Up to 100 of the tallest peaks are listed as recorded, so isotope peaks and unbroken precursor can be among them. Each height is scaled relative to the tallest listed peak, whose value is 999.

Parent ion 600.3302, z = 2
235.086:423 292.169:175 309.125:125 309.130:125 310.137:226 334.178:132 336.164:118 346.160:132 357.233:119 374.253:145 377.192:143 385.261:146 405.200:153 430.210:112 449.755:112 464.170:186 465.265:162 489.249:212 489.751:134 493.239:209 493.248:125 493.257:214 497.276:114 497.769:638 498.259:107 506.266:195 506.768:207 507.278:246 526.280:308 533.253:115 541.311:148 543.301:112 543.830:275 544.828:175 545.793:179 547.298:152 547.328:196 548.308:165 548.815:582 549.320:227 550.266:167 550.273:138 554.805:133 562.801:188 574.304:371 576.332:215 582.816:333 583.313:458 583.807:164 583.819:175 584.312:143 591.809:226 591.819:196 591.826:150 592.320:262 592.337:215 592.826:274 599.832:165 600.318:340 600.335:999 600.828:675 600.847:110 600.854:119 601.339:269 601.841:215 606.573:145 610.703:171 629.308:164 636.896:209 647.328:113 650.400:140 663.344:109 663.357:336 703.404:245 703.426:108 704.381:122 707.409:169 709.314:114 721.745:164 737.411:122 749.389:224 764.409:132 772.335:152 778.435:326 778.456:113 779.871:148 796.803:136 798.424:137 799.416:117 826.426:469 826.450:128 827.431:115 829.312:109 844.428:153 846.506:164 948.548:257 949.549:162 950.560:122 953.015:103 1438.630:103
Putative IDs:
1. NHGIAGLYKGLG - very high, 99%
Mods: none
Precursor error: -0.0 ppm
Intensity explained: 23%
Bonds covered: 9 of 11
Protein: Mitochondrial glutamate carrier 1 (Slc25a22, Q9D6M3)
Order not fixed by the main ion series: K9-G10, L11-G12
Ion assignments: 650.400: y6 | 707.409: y7 | 778.435: y8 | 948.548: y10 | 543.301: y11++ | 309.130: b3 | 493.248: b5 | 550.273: b6 | 663.357: b7 | 826.426: b8 | 506.266: b10++ | 235.086: b2-NH3 | 533.253: b6-NH3 | 405.200: b8-NH3++ | 497.276: b10-H2O++ | 798.424: a8 | 591.819: parent-NH3++ | 506.768: b10++ iso1 | 592.320: parent-NH3++ iso1 | 592.826: parent-NH3++ iso2 | 827.431: b8 iso1 | 949.549: y10 iso1 | 950.560: y10 iso2

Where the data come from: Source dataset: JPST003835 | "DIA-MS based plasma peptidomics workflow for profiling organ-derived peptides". The sample analysed here came from Mus musculus. Sample details: material: liver; extract: endogenous peptide extract. The analysis was done without digesting the sample with a protease. Data acquired on timsTOF HT.